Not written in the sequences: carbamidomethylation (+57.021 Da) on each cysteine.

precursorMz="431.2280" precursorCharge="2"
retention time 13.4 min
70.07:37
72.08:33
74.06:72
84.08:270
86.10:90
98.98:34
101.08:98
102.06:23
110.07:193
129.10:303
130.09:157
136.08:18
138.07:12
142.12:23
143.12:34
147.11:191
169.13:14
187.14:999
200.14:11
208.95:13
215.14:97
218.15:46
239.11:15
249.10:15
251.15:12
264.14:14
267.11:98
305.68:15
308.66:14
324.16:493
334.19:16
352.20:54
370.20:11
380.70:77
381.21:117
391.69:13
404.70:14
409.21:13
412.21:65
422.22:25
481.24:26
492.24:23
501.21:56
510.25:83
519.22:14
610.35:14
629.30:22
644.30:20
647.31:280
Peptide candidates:
1) TIHEYAK, 0.99
Formula: C39H60N10O12
Mass error: +2.6 ppm
Bond coverage: 6 of 6
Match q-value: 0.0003
Ion assignments:
147.11	y1 +K
218.15	y2 +A
381.21	y3 +Y
510.25	y4 +E
647.31	y5 +H
324.16	y5++
380.70	y6++ +I
215.14	b2 +TI
352.20	b3 +H
481.24	b4 +E
644.30	b5 +Y
129.10	y1-H2O
130.09	y1-NH3
200.14	y2-H2O
492.24	y4-H2O
629.30	y5-H2O
334.19	b3-H2O
74.06	a1
187.14	a2
422.22	p-H2O++
239.11	HE-CO internal
249.10	HE-H2O internal
251.15	IH internal
267.11	HE internal
501.21	HEYA internal
86.10	imm. L/I
110.07	imm. H
136.08	imm. Y

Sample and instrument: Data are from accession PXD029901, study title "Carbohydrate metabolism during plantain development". This one is from Musa AAB Group. Sample details: material: fruit pulp; extract: phenol extraction, ammonium acetate precipitation, tryptic digest. The peptides result from digestion with trypsin. The spectra were recorded on Q Exactive.